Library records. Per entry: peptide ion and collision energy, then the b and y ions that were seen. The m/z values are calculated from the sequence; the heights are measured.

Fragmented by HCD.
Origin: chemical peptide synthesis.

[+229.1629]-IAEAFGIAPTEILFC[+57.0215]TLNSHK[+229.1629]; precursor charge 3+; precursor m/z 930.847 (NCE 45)
257.1710 40 y2++
300.6870 20 y3++
343.2543 240 b1
376.2757 360 y1
414.2505 10 y5++
414.2914 170 b2
513.3347 200 y2
543.3340 470 b3
600.3667 120 y3
614.3711 500 b4
714.4096 90 y4
761.4395 280 b5
818.4610 999 b6
827.4937 30 y5
928.5413 30 y6
931.5450 330 b7
1002.5822 260 b8
1088.5720 20 y7
1235.6404 20 y8

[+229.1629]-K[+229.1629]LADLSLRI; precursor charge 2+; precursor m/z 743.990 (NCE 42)
132.1019 30 y1
288.2030 120 y2
301.2052 40 y5++
443.7917 839 b4++
488.3191 849 y4
500.3338 240 b5++
543.8498 400 b6++
587.4281 280 b1
600.3918 120 b7++
601.4032 999 y5
678.4424 110 b8++
700.5121 80 b2
771.5493 90 b3
787.4672 130 y7
886.5762 629 b4
900.5513 90 y8
999.6603 50 b5
1086.6923 80 b6

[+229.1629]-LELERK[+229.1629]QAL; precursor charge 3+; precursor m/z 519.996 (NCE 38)
132.1019 360 y1
203.1390 100 y2
343.2543 280 b1
422.7820 380 y5++
435.7660 180 b5++
472.2969 999 b2
487.3032 220 y6++
543.8453 649 y7++
585.3809 629 b3
608.3666 559 y8++
614.3949 100 b6++
688.4555 240 y4
714.4235 529 b4
870.5247 90 b5

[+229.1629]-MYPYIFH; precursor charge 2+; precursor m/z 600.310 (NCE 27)
156.0768 999 y1
303.1452 599 y2
361.2107 80 b1
416.2292 50 y3
420.2080 60 y6++
524.2740 220 b2
621.3268 20 b3
676.3453 30 y5
784.3901 380 b4
839.4086 30 y6
897.4742 679 b5
1044.5426 539 b6

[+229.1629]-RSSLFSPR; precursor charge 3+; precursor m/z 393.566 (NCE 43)
136.5895 23 y2++
175.1190 999 y1
193.6393 409 b1++
237.1553 136 b2++
272.1717 590 y2
280.6713 363 b3++
337.2133 340 b4++
359.2037 636 y3
386.2713 45 b1
410.7476 295 b5++
454.2636 114 b6++
473.3033 23 b2
506.2722 704 y4
560.3354 68 b3
619.3562 102 y5
673.4194 114 b4
706.3882 79 y6
793.4203 114 y7
820.4879 23 b5

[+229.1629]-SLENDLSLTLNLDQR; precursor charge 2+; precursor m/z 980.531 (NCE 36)
175.1190 120 y1
303.1775 999 y2
317.2022 200 b1
418.2045 30 y3
430.2863 100 b2
559.3289 170 b3
645.3315 50 y5
673.3718 70 b4
758.4155 50 y6
788.3987 460 b5
859.4632 80 y7
901.4828 140 b6
988.5148 150 b7
1059.5793 100 y9
1101.5989 100 b8
1172.6633 250 y10
1202.6466 80 b9
1287.6903 50 y11
1315.7307 30 b10
1401.7333 90 y12
1429.7736 30 b11
1530.7759 70 y13
1542.8577 20 b12
1643.8599 50 y14
1657.8846 130 b13

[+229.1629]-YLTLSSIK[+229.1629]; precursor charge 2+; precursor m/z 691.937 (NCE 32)
376.2757 739 y1
393.2336 999 b1
489.3598 280 y2
506.3176 759 b2
576.3918 410 y3
607.3653 679 b3
663.4238 849 y4
720.4493 430 b4
776.5079 519 y5
807.4814 360 b5
877.5556 919 y6
894.5134 270 b6
990.6396 849 y7
1007.5975 210 b7

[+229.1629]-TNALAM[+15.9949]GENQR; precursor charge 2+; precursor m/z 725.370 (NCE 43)
175.1190 689 y1
303.1775 170 y2
331.2179 470 b1
417.2205 450 y3
445.2608 549 b2
516.2979 999 b3
546.2631 70 y4
603.2845 380 y5
629.3820 779 b4
700.4191 669 b5
750.3199 20 y6
821.3571 20 y7
847.4545 20 b6
1033.5186 10 b8

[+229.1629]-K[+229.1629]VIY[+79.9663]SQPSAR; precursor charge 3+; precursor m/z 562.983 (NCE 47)
175.1190 999 y1
246.1561 190 y2
294.2177 549 b1++
333.1881 100 y3
343.7519 539 b2++
400.2939 659 b3++
430.2408 539 y4
521.8088 230 b4++
558.2994 40 y5
565.3248 170 b5++
587.4281 180 b1
629.3541 140 b6++
645.3315 180 y6
686.4965 60 b2
799.5806 50 b3
888.3611 70 y7
1001.4452 60 y8
1042.6102 30 b4
1100.5135 70 y9